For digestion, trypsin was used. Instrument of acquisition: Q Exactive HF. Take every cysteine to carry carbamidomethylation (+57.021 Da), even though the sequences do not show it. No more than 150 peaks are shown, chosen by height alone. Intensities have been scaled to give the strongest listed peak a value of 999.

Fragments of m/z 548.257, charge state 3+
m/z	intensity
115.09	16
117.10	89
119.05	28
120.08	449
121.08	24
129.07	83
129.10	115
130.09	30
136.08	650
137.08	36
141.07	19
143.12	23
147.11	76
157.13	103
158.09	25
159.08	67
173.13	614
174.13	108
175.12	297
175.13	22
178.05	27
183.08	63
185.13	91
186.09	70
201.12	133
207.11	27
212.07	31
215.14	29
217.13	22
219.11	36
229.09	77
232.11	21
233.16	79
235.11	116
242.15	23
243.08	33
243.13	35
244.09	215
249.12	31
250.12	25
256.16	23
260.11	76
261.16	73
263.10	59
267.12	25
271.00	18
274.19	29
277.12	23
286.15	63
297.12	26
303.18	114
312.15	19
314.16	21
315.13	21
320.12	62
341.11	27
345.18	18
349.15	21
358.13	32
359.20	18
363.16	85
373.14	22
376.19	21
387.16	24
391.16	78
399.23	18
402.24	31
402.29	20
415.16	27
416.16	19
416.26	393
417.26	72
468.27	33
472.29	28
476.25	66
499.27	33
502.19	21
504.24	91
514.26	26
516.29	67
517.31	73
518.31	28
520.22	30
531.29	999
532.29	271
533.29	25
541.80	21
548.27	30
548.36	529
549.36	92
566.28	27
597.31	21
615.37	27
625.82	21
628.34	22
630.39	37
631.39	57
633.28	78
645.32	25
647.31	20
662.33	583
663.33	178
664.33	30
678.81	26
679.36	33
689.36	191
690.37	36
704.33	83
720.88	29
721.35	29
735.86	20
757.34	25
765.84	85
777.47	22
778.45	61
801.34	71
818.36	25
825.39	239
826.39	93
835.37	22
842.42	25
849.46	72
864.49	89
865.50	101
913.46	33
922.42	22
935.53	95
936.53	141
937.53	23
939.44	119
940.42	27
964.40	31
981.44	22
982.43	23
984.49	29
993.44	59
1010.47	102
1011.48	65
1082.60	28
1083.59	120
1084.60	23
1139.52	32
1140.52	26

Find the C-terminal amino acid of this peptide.
Arginine, symbol R.

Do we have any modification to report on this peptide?
Yes, the peptide carries deamidation on N11.

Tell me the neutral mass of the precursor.
M = (m/z − 1.00728) × 3 = 1641.749 Da.

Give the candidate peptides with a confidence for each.
AGDFLEANYMN[Deamidated]LQR
Certainty: near certain

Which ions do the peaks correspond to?
175.12 y1, 303.18 y2, 416.26 y3, 531.29 y4, 662.33 y5, 825.39 y6, 939.44 y7, 1010.47 y8, 1139.52 y9, 129.07 b2, 244.09 b3, 391.16 b4, 504.24 b5, 633.28 b6, 704.33 b7, 818.36 b8, 981.44 b9, 158.09 y1-NH3, 286.15 y2-NH3, 399.23 y3-NH3, 514.26 y4-NH3, 922.42 y7-NH3, 993.44 y8-NH3, 801.34 b8-NH3, 964.40 b9-NH3, 363.16 a4, 476.25 a5, 186.09 internal AN, 215.14 internal LE-CO, 233.16 internal FL-CO, 235.11 internal DF-CO, 242.15 internal LQ, 243.13 internal LE, 261.16 internal FL, 263.10 internal DF, 297.12 internal EAN-H2O, 315.13 internal EAN, 320.12 internal GDF, 349.15 internal ANY, 376.19 internal DFL, 120.08 immonium F, 136.08 immonium Y, 121.08 immonium F iso1, 137.08 immonium Y iso1, 417.26 y3 iso1, 532.29 y4 iso1, 533.29 y4 iso2, 663.33 y5 iso1, 664.33 y5 iso2, 826.39 y6 iso1, 1011.48 y8 iso1, 1140.52 y9 iso1

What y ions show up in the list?
y1, y2, y3, y4, y5, y6, y7, y8 and y9.

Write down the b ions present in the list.
b2, b3, b4, b5, b6, b7, b8 and b9.

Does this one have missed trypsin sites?
There are none.